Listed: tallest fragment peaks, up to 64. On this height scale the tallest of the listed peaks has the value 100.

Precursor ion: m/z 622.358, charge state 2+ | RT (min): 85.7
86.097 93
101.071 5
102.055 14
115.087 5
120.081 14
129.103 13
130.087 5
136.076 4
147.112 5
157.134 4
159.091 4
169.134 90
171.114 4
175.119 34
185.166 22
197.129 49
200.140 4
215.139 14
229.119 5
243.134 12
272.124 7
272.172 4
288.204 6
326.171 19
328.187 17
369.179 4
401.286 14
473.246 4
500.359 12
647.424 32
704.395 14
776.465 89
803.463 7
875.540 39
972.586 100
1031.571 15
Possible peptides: {"GDVPVEFVLIR": 0.99}
Modifications: none | Monoisotopic mass: 1242.6972 Da | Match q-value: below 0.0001 | Precursor neutral mass: 1242.701 Da | Residues the ladder does not order: G1-V3
Peak assignments:
m/z 86.097: L/I immonium
m/z 102.055: E immonium
m/z 120.081: F immonium
m/z 169.134: VP-CO internal
m/z 175.119: y(1)
m/z 197.129: VP internal
m/z 229.119: VE internal
m/z 272.124: b(3)
m/z 288.204: y(2)
m/z 326.171: PVE internal
m/z 369.179: b(4)
m/z 401.286: y(3)
m/z 500.359: y(4)
m/z 647.424: y(5)
m/z 776.465: y(6)
m/z 875.540: y(7)
m/z 972.586: y(8)

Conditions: Species of origin: Microbacterium sp. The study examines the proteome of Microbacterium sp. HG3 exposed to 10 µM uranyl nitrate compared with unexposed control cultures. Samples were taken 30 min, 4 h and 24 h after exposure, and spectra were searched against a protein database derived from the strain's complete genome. Digested with trypsin. Measurements were performed with Q Exactive HF as the instrument.